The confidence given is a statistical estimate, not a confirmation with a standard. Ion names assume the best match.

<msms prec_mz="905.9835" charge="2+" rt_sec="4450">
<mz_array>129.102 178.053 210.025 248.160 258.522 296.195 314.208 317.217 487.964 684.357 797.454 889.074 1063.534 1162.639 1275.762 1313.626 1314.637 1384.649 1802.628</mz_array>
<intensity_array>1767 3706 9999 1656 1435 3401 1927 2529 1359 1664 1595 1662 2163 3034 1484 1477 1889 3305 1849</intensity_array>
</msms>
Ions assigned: no ion series assigned
Putative peptide: no reliable match

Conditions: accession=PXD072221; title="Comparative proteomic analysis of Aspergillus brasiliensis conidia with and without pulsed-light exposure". The sample analysed here came from Aspergillus brasiliensis CBS 101740. Sample details: strain: CBS 101740; material: conidia; treatment: untreated control; dose: 0 J/cm2. Digest: trypsin. The measurements were made on Q Exactive HF.